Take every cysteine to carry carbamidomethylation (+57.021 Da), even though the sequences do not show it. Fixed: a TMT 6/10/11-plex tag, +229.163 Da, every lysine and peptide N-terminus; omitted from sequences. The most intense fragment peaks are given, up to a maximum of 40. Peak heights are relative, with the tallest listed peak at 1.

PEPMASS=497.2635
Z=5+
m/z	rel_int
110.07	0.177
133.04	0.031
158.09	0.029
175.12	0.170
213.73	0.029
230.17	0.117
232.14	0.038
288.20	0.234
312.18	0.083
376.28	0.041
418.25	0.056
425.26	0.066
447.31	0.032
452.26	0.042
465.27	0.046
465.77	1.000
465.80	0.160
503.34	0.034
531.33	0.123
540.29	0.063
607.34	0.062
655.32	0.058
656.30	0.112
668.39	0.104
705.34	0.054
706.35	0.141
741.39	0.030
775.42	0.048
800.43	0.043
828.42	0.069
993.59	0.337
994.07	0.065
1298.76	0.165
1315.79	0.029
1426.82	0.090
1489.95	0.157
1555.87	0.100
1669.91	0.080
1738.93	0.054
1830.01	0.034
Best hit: TSIHCLKQENSADDLHR (very strong)
Calculated monoisotopic mass: 2481.2800 Da
Share of listed intensity explained: 39%
Protein match: Protein DOP1B (DOP1B, Q9Y3R5)
Peak assignments:
110.07	H immonium
133.04	C(cam) immonium
158.09	y1-17
175.12	y1
230.17	tag ion
312.18	y2
418.25	b2
425.26	y3
503.34	a3
531.33	b3
540.29	y4
655.32	y5
668.39	b4
800.43	a5
828.42	b5
1298.76	b7
1426.82	b8
1555.87	b9
1669.91	b10
1738.93	b11-18

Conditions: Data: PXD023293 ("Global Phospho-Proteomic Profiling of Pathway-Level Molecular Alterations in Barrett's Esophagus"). The sample was obtained from Homo sapiens. The sample: material: esophageal biopsy; multiplexed: Barrett's esophagus, paired adjacent normal and non-Barrett's control biopsies. The peptides come from proteins digested with trypsin. Mass spectrometer used: Q Exactive HF-X. Fragment m/z values are singly charged equivalents where a charge could be assigned, and as recorded otherwise.